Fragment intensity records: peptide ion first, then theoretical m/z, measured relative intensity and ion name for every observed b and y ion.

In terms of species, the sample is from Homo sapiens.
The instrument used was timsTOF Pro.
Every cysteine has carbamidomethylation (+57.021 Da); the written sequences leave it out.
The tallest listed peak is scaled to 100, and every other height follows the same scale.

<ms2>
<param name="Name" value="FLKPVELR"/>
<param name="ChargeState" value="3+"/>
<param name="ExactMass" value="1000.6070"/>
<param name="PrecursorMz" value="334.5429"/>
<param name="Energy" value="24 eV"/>
<productMz>209.126 288.203 307.187 371.235 417.246 486.307 516.314 613.367 741.462</productMz>
<intensity>27 33 19 28 19 14 35 100 9</intensity>
<label>"y3^2" "y2" "y5^2" "y6^2" "y3" "b4" "y4" "y5" "y6"</label>
</ms2>

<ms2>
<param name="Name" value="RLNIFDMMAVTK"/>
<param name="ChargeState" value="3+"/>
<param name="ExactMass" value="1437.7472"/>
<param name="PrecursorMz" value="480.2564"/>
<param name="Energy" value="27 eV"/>
<productMz>248.160 384.235 418.266 497.319 549.307 680.347 759.415 795.374</productMz>
<intensity>56 41 69 69 37 48 100 78</intensity>
<label>"y2" "b3" "y4" "b4" "y5" "y6" "b6" "y7"</label>
</ms2>

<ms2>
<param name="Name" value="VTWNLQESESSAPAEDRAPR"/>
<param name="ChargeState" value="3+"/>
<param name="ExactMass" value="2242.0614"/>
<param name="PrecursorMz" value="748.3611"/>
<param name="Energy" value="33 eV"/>
<productMz>387.203 499.310 578.789 614.330 686.826 751.348 815.377 871.919 928.940 1021.980 1072.504</productMz>
<intensity>54 56 96 49 100 82 86 63 88 68 32</intensity>
<label>"b3" "y4" "y11^2" "b5" "y13^2" "y14^2" "y15^2" "y16^2" "y17^2" "y18^2" "y19^2"</label>
</ms2>

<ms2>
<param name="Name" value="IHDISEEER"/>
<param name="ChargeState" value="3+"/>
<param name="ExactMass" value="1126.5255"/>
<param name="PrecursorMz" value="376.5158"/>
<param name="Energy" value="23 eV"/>
<productMz>251.150 304.162 348.172 366.177 433.204 479.261 562.247 566.293 649.279 695.336</productMz>
<intensity>52 63 40 49 48 39 100 29 43 31</intensity>
<label>"b2" "y2" "b6^2" "b3" "y3" "b4" "y4" "b5" "y5" "b6"</label>
</ms2>

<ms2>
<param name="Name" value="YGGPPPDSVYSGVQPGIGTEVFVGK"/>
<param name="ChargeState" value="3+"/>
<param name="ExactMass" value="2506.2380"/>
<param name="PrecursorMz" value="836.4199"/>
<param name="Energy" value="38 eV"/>
<productMz>303.203 450.271 472.219 549.340 552.308 569.272 678.382 684.299 771.331 779.430 819.430 836.451 870.399 912.481 949.535 1006.557 1033.463 1103.609 1120.495 1177.516 1231.668 1276.584</productMz>
<intensity>41 100 75 18 44 36 52 22 27 25 46 67 25 33 13 22 31 32 28 34 29 55</intensity>
<label>"y3" "y4" "b5" "y5" "y11^2" "b6" "y6" "b7" "b8" "y7" "y16^2" "y8" "b9" "y18^2" "y9" "y10" "b10" "y11" "b11" "b12" "y12" "b13"</label>
</ms2>

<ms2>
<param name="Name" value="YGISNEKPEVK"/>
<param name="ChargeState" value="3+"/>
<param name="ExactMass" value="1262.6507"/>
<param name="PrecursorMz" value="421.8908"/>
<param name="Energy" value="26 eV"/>
<productMz>246.181 375.224 421.208 422.232 465.748 472.277 522.290 550.801 559.280 600.372 729.414 843.457 930.489</productMz>
<intensity>48 23 39 66 76 74 100 5 22 23 34 16 55</intensity>
<label>"y2" "y3" "b4" "y7^2" "y8^2" "y4" "y9^2" "y10^2" "b10^2" "y5" "y6" "y7" "y8"</label>
</ms2>

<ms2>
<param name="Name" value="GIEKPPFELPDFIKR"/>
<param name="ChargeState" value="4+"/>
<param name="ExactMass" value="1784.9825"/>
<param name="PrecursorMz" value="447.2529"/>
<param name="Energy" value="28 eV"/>
<productMz>282.187 300.155 339.700 388.227 416.298 428.250 525.303 563.366 582.824 678.393 775.446 888.530 1017.573 1164.641 1261.694</productMz>
<intensity>55 63 66 91 75 73 48 28 28 14 100 40 37 35 53</intensity>
<label>"y4^2" "b3" "y5^2" "y6^2" "y3" "b4" "b5" "y4" "y9^2" "y5" "y6" "y7" "y8" "y9" "y10"</label>
</ms2>

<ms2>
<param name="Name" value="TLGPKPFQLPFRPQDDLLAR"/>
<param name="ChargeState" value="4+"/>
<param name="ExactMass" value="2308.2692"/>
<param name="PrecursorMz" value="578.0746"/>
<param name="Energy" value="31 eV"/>
<productMz>246.156 294.179 359.240 435.248 472.324 497.308 542.299 587.351 594.361 615.833 664.359 702.378 720.902 740.427 741.429 784.931 830.437 869.488 906.991 927.489 982.572</productMz>
<intensity>14 13 22 20 27 12 20 26 20 27 100 9 47 8 16 36 27 19 33 27 27</intensity>
<label>"y2" "y5^2" "y3" "b8^2" "y4" "b5" "y9^2" "y5" "b6" "y10^2" "y11^2" "y6" "y12^2" "b13^2" "b7" "y13^2" "y7" "b8" "y15^2" "y8" "b9"</label>
</ms2>

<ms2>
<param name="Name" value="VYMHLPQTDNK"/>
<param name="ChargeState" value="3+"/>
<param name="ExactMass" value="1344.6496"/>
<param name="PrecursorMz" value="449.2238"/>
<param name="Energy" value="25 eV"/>
<productMz>261.156 263.139 266.123 351.674 376.183 476.746 477.230 531.238 542.266 543.258 605.289 623.798 644.323 702.342 741.375 815.426 952.485</productMz>
<intensity>13 15 15 11 17 17 22 42 37 16 27 32 14 100 11 17 14</intensity>
<label>"y2" "b2" "b4^2" "y6^2" "y3" "y8^2" "y4" "b4" "y9^2" "b9^2" "y5" "y10^2" "b5" "y6" "b6" "y7" "y8"</label>
</ms2>

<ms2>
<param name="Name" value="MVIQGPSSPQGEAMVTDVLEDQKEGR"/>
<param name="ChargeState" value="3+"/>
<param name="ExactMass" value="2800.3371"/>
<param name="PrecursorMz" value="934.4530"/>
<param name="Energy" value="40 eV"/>
<productMz>231.116 344.200 472.259 489.278 529.280 617.337 645.320 732.363 760.375 800.397 861.406 974.490 1001.481 1073.559 1082.530 1088.513 1165.550 1188.585 1229.579 1286.121 1289.633</productMz>
<intensity>100 17 11 46 46 75 87 61 57 59 54 32 100 49 82 65 82 44 56 50 35</intensity>
<label>"b2" "b3" "b4" "y4" "b5" "y5" "y11^2" "y6" "y13^2" "b8" "y7" "y8" "y18^2" "y9" "b11" "y20^2" "y22^2" "y10" "y23^2" "y24^2" "y11"</label>
</ms2>